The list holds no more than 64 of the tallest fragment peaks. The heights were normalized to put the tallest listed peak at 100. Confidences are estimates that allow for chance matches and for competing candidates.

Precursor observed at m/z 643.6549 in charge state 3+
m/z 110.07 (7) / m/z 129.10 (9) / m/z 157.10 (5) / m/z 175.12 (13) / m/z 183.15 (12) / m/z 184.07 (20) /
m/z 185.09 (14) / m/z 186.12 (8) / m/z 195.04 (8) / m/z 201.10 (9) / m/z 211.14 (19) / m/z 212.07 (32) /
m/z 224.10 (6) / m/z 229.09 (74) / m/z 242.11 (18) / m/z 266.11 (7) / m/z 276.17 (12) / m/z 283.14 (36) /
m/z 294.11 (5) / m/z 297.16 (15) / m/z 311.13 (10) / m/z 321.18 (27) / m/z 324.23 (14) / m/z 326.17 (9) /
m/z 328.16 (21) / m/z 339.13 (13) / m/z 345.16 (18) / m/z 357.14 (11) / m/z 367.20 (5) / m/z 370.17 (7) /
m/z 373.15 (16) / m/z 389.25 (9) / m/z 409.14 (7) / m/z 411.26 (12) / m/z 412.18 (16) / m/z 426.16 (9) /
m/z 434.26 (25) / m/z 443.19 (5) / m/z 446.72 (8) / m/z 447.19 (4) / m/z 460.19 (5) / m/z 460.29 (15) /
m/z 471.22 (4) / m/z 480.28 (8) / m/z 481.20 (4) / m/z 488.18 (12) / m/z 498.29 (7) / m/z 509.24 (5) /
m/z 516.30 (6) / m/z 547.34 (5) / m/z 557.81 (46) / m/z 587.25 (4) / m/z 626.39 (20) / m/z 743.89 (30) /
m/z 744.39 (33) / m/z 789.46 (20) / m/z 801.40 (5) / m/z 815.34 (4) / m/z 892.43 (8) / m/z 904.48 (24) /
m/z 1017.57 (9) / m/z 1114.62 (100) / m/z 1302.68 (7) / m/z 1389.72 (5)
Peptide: NNVDPSGMPLDSK[GG]AITR - very high
Modified residues: a diglycine remnant of ubiquitin on K13
Monoisotopic mass: 1927.9422 Da
Error: +0.4 ppm
Share of listed intensity explained: 63%
Bond coverage: 13 of 16
Source protein: Uncharacterized protein (A0A0F7SN60)
Protein positions: 111-127
Organism: Phaffia rhodozyma
Observed mass: 1927.943 Da
Identified fragments: 1114.62 = y9, 229.09 = b2, 557.81 = y9^2, 744.39 = y13^2 isotope, 212.07 = b2-NH3, 743.89 = y13^2, 904.48 = y7, 328.16 = b3, 789.46 = y6, 211.14 = int(PL), 242.11 = int(PSG), 373.15 = int(PSGM), 460.29 = y4, 185.09 = int(PS), 175.12 = y1, 276.17 = y2, 183.15 = int(PL-CO), 357.14 = int(DPSG), 311.13 = b3-NH3, 389.25 = y3, 326.17 = int(PLD), 201.10 = a2, 426.16 = b4-NH3, 1017.57 = y8, 186.12 = y3-H2O^2, 1302.68 = y11, 224.10 = int(PSG-H2O), 157.10 = int(PS-CO), 443.19 = b4, 1389.72 = y12, 801.40 = y14^2, 815.34 = b8

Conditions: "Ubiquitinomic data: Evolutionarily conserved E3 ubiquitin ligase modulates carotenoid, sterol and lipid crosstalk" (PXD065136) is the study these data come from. The sample under study is from Phaffia rhodozyma. Proteins were extracted from 12 h cultures in urea buffer, alkylated with iodoacetamide, digested with trypsin and desalted on C18. K-ε-GG peptides were enriched by antibody. Analysis used nanoLC C18 on a Q Exactive HF-X in positive mode, DDA top20 with HCD. Sample conditions: strain: CBS 6938; material: cells; time: 12 h culture; extract: K-ε-GG ubiquitin remnant peptide enrichment. Digestion was done with trypsin. Spectra were acquired by HCD fragmentation; the instrument was Q Exactive HF-X.